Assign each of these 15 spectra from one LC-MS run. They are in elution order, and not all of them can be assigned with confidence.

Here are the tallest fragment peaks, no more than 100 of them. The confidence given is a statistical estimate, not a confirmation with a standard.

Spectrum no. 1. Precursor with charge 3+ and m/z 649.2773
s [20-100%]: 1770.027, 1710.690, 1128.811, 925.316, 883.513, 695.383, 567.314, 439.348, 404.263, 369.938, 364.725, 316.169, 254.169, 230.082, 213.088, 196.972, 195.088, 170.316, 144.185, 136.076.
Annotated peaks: y3 (404.263); y4 (567.314); y5 (695.383); b8 (925.316); imm Y (136.076)
Proposed peptide: YMGHSM(+15.99)SDPDNQYRTK
Certainty: 0.45
Lower-ranked matches: YM(+15.99)GHSMSDPDNQYRTK (confidence 0.45)
Same sequence; the site is what is uncertain.
Neutral mass: 1944.810 Da

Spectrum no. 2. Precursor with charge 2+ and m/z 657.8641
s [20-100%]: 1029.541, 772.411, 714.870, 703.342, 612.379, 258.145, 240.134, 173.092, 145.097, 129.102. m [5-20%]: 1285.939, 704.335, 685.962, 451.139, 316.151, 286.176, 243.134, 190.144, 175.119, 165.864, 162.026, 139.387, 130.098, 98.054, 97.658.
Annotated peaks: y1 (175.119); y6 (612.379); y7 (772.411); y9 (1029.541); b2 (173.092); b3 (286.176); b6 (703.342); a2 (145.097); EK-H2O internal (240.134); IE internal (243.134); EK internal (258.145)
Proposed peptide: TAIEKC(+57.02)PGVIAR
Certainty: 0.90
PTMs: carbamidomethylation on C6; Neutral mass: 1313.714 Da; Stretches of unproven order: T1-A2, E4-K5, P7-A11

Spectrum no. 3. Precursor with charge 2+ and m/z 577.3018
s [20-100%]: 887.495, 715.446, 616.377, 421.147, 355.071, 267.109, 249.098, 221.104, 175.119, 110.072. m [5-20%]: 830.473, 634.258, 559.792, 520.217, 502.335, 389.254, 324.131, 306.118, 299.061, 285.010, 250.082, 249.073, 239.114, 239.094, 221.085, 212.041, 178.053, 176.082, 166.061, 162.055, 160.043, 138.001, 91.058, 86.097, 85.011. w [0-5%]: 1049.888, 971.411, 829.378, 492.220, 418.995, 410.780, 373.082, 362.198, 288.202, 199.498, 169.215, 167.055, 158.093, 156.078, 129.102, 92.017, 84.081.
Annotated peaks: y1 (175.119); y2 (288.202); y3 (389.254); y4 (502.335); y5 (616.377); y6 (715.446); y7 (830.473); y8 (887.495); b2 (267.109); b3 (324.131); y1-NH3 (158.093); b2-H2O (249.098); b3-H2O (306.118); b4-H2O (421.147); b5-H2O (520.217); b6-H2O (634.258); a2 (239.114); imm L/I (86.097); imm H (110.072)
Proposed peptide: EHGDVNITLR
Certainty: 0.99
PTMs: none; Neutral mass: 1152.589 Da; Stretches of unproven order: E1-H2

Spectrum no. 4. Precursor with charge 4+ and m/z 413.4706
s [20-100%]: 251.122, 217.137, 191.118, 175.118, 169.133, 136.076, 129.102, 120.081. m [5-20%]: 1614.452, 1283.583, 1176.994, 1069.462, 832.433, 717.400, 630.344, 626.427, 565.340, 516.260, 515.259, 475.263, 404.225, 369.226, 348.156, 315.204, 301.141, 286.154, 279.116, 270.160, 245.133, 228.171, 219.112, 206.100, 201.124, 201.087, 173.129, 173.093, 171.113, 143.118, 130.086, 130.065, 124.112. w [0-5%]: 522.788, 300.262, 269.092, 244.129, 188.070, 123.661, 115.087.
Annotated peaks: y1 (175.118); y3 (404.225); y4 (475.263); y6 (717.400); y7 (832.433); y11++ (630.344); b2 (245.133); y2-NH3 (286.154); a2 (217.137); FAE internal (348.156); imm F (120.081)
Proposed peptide: IMFAEVKDNKATQR
Certainty: 0.99
PTMs: none; Neutral mass: 1649.853 Da; Stretches of unproven order: I1-M2, A4-K7, N9-K10, T12-Q13

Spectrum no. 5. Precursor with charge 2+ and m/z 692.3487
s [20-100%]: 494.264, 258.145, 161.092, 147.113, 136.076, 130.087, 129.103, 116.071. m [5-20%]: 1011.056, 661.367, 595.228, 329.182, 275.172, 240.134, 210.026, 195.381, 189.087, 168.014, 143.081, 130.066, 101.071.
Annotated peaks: y1 (147.113); y2 (275.172); y5 (661.367); b2 (189.087); b5 (595.228); y1-H2O (129.103); y1-NH3 (130.087); y2-NH3 (258.145); a2 (161.092); imm Q (101.071); imm Y (136.076)
Proposed peptide: STYNEKSWLQK
Certainty: 0.99
PTMs: none; Neutral mass: 1382.683 Da; Stretches of unproven order: S1-T2, Y3-E5, S7-L9

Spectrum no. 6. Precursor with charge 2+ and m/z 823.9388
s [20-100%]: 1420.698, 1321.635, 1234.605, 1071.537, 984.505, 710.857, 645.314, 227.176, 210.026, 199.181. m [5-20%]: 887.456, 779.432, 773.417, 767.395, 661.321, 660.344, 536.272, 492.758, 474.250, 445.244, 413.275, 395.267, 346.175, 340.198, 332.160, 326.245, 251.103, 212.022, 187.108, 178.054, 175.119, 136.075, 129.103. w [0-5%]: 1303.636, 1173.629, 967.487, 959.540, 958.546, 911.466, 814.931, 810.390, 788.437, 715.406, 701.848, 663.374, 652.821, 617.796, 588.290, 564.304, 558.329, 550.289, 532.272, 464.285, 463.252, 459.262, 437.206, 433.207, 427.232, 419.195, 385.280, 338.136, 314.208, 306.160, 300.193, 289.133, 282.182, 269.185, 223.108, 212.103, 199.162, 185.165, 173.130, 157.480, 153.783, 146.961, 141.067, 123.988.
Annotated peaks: y1 (175.119); y2 (306.160); y4 (474.250); y5 (588.290); y6 (645.314); y7 (773.417); y8 (887.456); y9 (984.505); y9++ (492.758); y10 (1071.537); y10++ (536.272); y11 (1234.605); y11++ (617.796); y12 (1321.635); y12++ (661.321); y13 (1420.698); y13++ (710.857); y14++ (767.395); b2 (227.176); b3 (326.245); b4 (413.275); b6 (663.374); b11 (1173.629); y2-NH3 (289.133); y9-NH3 (967.487); y12-H2O (1303.636); y13-H2O++ (701.848); b4-H2O (395.267); b5-H2O (558.329); a2 (199.181); a4 (385.280); precursor-H2O++ (814.931); VS internal (187.108); PN internal (212.103); SY-CO internal (223.108); SY internal (251.103); IVS-H2O internal (282.182); IVS internal (300.193); SYS internal (338.136); PNK internal (340.198); SPNK internal (427.232); VSYS internal (437.206); imm Y (136.075)
Proposed peptide: IIVSYSPNKGNPAMR
Certainty: 0.99
PTMs: none; Neutral mass: 1645.863 Da; Stretches of unproven order: P12-A13

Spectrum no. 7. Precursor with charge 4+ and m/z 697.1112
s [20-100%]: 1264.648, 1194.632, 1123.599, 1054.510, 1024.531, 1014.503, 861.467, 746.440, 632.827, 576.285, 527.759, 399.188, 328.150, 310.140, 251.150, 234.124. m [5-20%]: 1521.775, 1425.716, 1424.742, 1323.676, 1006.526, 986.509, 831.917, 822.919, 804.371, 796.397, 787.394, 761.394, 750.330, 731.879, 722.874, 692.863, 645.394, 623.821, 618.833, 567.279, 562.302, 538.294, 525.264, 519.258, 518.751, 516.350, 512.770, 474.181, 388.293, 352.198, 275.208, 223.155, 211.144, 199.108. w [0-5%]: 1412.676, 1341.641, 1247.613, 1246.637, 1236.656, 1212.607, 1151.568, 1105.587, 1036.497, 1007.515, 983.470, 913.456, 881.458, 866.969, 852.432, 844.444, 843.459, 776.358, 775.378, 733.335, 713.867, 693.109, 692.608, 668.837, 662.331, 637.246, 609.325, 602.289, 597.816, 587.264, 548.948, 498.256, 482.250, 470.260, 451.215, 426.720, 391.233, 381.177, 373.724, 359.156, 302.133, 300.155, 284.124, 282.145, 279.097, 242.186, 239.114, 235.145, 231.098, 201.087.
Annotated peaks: y2 (275.208); y3 (388.293); y4 (516.350); y5 (645.394); y6 (746.440); y6++ (373.724); y7 (861.467); y8 (1024.531); y8++ (512.770); y9 (1123.599); y9++ (562.302); y10 (1194.632); y10++ (597.816); y11 (1323.676); y13 (1521.775); y13++ (761.394); y24++++ (668.837); b2 (251.150); b3 (352.198); b8 (852.432); b8++ (426.720); b9 (983.470); b10 (1054.510); b10++ (527.759); b11 (1151.568); b11++ (576.285); b12 (1264.648); b12++ (632.827); b14++ (731.879); b15++ (796.397); b16++ (831.917); b17++ (881.458); y7-H2O (843.459); y7-NH3 (844.444); y8-H2O (1006.526); y9-H2O (1105.587); b10-H2O (1036.497); b10-H2O++ (518.751); b11-H2O++ (567.279); b12-H2O (1246.637); b12-NH3 (1247.613); b12-H2O++ (623.821); b14-H2O++ (722.874); b15-H2O++ (787.394); b16-H2O++ (822.919); a2 (223.155); a12 (1236.656); precursor-H2O++++ (692.608); PT internal (199.108); EA internal (201.087); PL internal (211.144); TE internal (231.098); HT internal (239.114); LK internal (242.186); YD internal (279.097); EAV-H2O internal (282.145); TEA-H2O internal (284.124); EAV internal (300.155); TEA internal (302.133); PTE-H2O internal (310.140); PTE internal (328.150); TEQ internal (359.156); PTEA internal (399.188); DTEQ internal (474.181); PTEAV internal (498.256); PLPTEA internal (609.325); b10-H2O++ M+1 (519.258); precursor-H2O++++ M+1 (692.863); precursor-H2O++++ M+2 (693.109)
Proposed peptide: LHTAGRTDMAPLPTEAVYDTEQLKK
Certainty: 0.99
PTMs: none; Neutral mass: 2784.416 Da; Stretches of unproven order: A4-D8, P13-T14

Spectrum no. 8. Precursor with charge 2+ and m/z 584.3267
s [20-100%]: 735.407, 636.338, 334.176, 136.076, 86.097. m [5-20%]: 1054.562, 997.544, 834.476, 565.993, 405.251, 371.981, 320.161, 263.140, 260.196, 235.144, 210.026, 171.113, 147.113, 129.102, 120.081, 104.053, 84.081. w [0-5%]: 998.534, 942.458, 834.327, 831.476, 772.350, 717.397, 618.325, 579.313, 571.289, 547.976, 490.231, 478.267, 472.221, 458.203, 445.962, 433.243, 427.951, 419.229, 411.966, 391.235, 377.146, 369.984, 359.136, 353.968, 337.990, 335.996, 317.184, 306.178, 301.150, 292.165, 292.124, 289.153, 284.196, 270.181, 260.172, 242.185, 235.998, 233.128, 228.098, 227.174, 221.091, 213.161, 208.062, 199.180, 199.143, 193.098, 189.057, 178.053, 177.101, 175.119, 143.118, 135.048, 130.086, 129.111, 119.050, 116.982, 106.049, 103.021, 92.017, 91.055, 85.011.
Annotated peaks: y1 (147.113); y2 (260.196); y3 (391.235); y4 (478.267); y5 (579.313); y6 (636.338); y7 (735.407); y8 (834.476); y9 (997.544); y10 (1054.562); b2 (171.113); b3 (334.176); b4 (433.243); y1-H2O (129.102); y1-NH3 (130.086); y2-H2O (242.185); y6-H2O (618.325); y7-H2O (717.397); a2 (143.118); a3 (306.178); a4 (405.251); GY-CO internal (193.098); VV internal (199.143); GY internal (221.091); YV-CO internal (235.144); YV internal (263.140); GYV internal (320.161); GTSM internal (377.146); GYVV internal (419.229); imm K-NH3 (84.081); imm L/I (86.097); imm M (104.053); imm Y (136.076)
Proposed peptide: IGYVVGTSMLK
Certainty: 0.99
PTMs: none; Neutral mass: 1166.639 Da; Stretches of unproven order: none

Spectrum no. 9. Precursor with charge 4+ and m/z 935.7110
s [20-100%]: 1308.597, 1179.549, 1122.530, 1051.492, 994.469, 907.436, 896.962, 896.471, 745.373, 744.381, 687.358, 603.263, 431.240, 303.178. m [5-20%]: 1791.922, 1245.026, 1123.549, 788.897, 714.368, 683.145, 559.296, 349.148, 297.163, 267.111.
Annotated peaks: y2 (303.178); y3 (431.240); y4 (559.296); y6 (687.358); y7 (744.381); y8 (907.436); y9 (994.469); y10 (1051.492); y11 (1122.530); y12 (1179.549); y13 (1308.597); b17 (1791.922); b17++ (896.471); YGGA internal (349.148)
Proposed peptide: FPKAQAYLTRPSASAAMPGAAGSSLEGAGSYGGAQQQR
Certainty: 0.90
PTMs: none; Neutral mass: 3738.815 Da; Stretches of unproven order: F1-M17, P18-L25, G33-A34, Q37-R38

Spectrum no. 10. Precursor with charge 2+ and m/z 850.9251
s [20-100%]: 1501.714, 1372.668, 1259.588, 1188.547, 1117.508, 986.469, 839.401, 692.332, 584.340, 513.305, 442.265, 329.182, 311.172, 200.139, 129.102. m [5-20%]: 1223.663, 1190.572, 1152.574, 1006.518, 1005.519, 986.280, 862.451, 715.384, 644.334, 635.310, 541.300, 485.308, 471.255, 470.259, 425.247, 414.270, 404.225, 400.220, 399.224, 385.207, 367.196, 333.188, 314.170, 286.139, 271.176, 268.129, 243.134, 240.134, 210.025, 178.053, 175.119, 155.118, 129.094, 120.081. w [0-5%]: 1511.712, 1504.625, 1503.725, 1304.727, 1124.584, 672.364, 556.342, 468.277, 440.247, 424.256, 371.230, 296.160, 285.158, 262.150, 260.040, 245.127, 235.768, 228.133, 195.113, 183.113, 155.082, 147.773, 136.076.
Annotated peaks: y1 (175.119); y2 (262.150); y3 (333.188); y4 (404.225); y7 (635.310); y8 (692.332); y9 (839.401); y10 (986.469); y11 (1117.508); y12 (1188.547); y13 (1259.588); y14 (1372.668); y15 (1501.714); b2 (200.139); b3 (329.182); b4 (442.265); b5 (513.305); b6 (584.340); b7 (715.384); b8 (862.451); y2-NH3 (245.127); b2-NH3 (183.113); b3-H2O (311.172); b4-H2O (424.256); a4 (414.270); a5 (485.308); a6 (556.342); EL internal (243.134); ELA-H2O internal (296.160); ELA internal (314.170); KEL internal (371.230); ELAA internal (385.207); imm F (120.081)
Proposed peptide: AKELAAMFFGGSSAASR
Certainty: 0.99
PTMs: none; Neutral mass: 1699.836 Da; Stretches of unproven order: A1-K2, G11-S13

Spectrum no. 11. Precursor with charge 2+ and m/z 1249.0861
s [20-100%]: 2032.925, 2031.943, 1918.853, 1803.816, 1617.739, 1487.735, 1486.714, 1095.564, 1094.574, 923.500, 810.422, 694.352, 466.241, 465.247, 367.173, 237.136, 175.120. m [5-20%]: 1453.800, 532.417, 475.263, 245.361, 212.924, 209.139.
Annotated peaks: y1 (175.120); y4 (475.263); y7 (810.422); y8 (923.500); y10 (1094.574); y13 (1486.714); y14 (1617.739); y15 (1803.816); y16 (1918.853); y17 (2031.943); b3 (367.173); b4 (466.241); b6 (694.352); HV-CO internal (209.139); HV internal (237.136); HVLD internal (465.247)
Proposed peptide: TQHVLDWMNYDGNLPTHNSVR
Certainty: 0.99
PTMs: none; Neutral mass: 2496.158 Da; Stretches of unproven order: T1-H3, N9-D11, G12-N13, P15-H17, N18-V20

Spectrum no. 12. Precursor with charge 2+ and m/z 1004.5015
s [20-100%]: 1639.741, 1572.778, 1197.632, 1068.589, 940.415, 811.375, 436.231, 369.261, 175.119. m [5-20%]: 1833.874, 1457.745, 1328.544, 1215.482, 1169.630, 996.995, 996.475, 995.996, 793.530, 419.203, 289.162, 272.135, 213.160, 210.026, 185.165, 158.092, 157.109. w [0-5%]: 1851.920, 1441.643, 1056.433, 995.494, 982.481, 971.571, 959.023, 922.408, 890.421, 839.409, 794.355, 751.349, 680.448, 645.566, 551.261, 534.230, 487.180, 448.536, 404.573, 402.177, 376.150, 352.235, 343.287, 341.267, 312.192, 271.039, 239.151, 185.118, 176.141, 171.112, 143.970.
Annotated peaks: y1 (175.119); y2 (289.162); y3 (436.231); y4 (551.261); y6 (811.375); y7 (940.415); y9 (1215.482); y11 (1441.643); y13 (1639.741); b2 (213.160); b3 (369.261); b6 (680.448); b7 (793.530); b9 (1068.589); b10 (1197.632); b12 (1457.745); b13 (1572.778); b15 (1833.874); y1-H2O (157.109); y1-NH3 (158.092); y2-NH3 (272.135); y3-NH3 (419.203); y4-NH3 (534.230); y6-NH3 (794.355); y7-H2O (922.408); b3-NH3 (352.235); a2 (185.165); a3 (341.267); a10 (1169.630); precursor-H2O++ (995.494); precursor-NH3++ (995.996); PTL internal (312.192); PYD internal (376.150)
Proposed peptide: LVRPTLLC(+57.02)DEPYDFNR
Certainty: 0.99
PTMs: carbamidomethylation on C8; Neutral mass: 2006.988 Da; Stretches of unproven order: L1-V2, P4-T5, C8-D9, P11-Y12

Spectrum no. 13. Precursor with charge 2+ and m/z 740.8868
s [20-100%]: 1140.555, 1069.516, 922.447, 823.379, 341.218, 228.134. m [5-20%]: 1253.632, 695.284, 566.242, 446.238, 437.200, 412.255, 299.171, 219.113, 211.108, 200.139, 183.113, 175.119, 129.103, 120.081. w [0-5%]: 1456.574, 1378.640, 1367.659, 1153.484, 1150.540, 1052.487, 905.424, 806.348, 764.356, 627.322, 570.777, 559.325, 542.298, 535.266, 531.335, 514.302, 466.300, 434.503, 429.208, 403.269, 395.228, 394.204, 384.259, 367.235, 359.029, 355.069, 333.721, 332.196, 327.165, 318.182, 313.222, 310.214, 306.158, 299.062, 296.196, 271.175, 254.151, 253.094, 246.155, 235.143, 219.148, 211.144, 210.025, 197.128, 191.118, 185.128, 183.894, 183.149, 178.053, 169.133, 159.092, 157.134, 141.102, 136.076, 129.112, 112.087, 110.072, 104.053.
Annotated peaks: y1 (175.119); y2 (306.158); y3 (437.200); y4 (566.242); y5 (695.284); y6 (823.379); y7 (922.447); y8 (1069.516); y8++ (535.266); y9 (1140.555); y9++ (570.777); y10 (1253.632); y10++ (627.322); b2 (228.134); b3 (341.218); b4 (412.255); b5 (559.325); y6-NH3 (806.348); y7-NH3 (905.424); y8-NH3 (1052.487); b2-NH3 (211.108); b4-NH3 (395.228); b5-NH3 (542.298); a2 (200.139); a3 (313.222); a4 (384.259); LA-CO internal (157.134); LA internal (185.128); AF-CO internal (191.118); AF internal (219.113); NLA internal (299.171); AFV internal (318.182); LAF internal (332.196); NLAF internal (446.238); imm M (104.053); imm R-NH3 (112.087); imm F (120.081); imm R (129.112)
Proposed peptide: LNLAFVKEEMMR
Certainty: 0.99
PTMs: none; Neutral mass: 1479.759 Da; Stretches of unproven order: L1-N2

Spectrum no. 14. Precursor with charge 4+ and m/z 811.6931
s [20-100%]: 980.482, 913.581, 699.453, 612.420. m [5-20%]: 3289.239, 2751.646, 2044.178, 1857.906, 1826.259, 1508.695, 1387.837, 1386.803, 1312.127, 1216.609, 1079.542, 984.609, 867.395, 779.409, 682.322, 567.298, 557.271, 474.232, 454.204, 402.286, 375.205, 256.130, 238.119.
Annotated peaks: y3 (402.286); y5 (612.420); y6 (699.453); y8 (913.581); y9 (984.609); y13 (1386.803); b5 (454.204); b6 (567.298); b7 (682.322); b9 (867.395); b10 (980.482); b11 (1079.542); b24++ (1216.609); PSA-H2O internal (238.119); PSA internal (256.130); PSAFA internal (474.232)
Proposed peptide: GASTHLDQGIVATEQHLVPSAFATLSPIVKR
Certainty: 0.90
PTMs: none; Neutral mass: 3242.743 Da; Stretches of unproven order: G1-H5, Q8-G9, A12-V18, P19-F22, P27-I28, V29-R31

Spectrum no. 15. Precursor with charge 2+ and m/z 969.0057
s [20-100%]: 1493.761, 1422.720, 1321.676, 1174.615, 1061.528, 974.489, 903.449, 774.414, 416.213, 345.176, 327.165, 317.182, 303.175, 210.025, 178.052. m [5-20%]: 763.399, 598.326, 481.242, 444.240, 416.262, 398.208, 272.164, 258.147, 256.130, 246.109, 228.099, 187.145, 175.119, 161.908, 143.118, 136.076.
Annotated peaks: y1 (175.119); y2 (303.175); y3 (416.262); y7 (774.414); y8 (903.449); y9 (974.489); y10 (1061.528); y11 (1174.615); y13 (1422.720); y14 (1493.761); b4 (345.176); b5 (444.240); b8 (763.399); b14 (1321.676); b3-H2O (256.130); b4-H2O (327.165); b7-H2O (598.326); a4 (317.182); SSA-H2O internal (228.099); SSA internal (246.109)
Proposed peptide: VSSAVATFLSAESAAELQR
Certainty: 0.99
PTMs: none; Neutral mass: 1935.997 Da; Stretches of unproven order: V1-A4, T7-F8, S13-A14, A15-E16

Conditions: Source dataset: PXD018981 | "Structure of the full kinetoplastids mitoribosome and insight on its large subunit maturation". The study covers Leishmania tarentolae and Trypanosoma cruzi cruzi. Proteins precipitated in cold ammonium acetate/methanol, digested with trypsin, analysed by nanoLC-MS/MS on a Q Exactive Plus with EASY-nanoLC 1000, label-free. Cleavage enzyme: trypsin.